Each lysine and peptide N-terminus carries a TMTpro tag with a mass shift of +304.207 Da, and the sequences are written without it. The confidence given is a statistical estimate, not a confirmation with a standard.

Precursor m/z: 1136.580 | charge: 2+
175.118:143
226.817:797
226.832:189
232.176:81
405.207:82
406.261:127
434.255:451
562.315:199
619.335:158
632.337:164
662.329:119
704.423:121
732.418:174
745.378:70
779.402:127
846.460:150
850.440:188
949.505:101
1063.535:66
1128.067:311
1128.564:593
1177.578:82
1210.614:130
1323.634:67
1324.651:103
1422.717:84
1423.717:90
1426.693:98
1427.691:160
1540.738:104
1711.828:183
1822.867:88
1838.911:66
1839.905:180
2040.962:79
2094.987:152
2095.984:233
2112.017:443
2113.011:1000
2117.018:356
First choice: EQGLNSENFVAFNLTER (secure, 99%)
Mods: only the fixed ones
Chemical formula: C93[13C]7H155N25[15N]2O33
Calculated mass: 2271.1456 Da
Backbone bonds with an ion: 12 of 16
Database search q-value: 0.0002
Measured neutral mass: 2271.145 Da
Residues the ladder does not order: S6-E7, N8-F9, N13-L14, T15-E16
Ions assigned: 175.118 is y1, 405.207 is y3, 632.337 is y5, 779.402 is y6, 850.440 is y7, 949.505 is y8, 1210.614 is y10, 1426.693 is y12, 1540.738 is y13, 1838.911 is y16, 434.255 is b1, 562.315 is b2, 619.335 is b3, 732.418 is b4, 846.460 is b5, 1323.634 is b9, 1422.717 is b10, 406.261 is a1, 704.423 is a4, 1128.067 is prec-NH3++, 1128.564 is prec-NH3++ isotope, 1423.717 is b10 isotope, 1427.691 is y12 isotope

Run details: The peptides come from proteins digested with trypsin. Run on Orbitrap Fusion Lumos.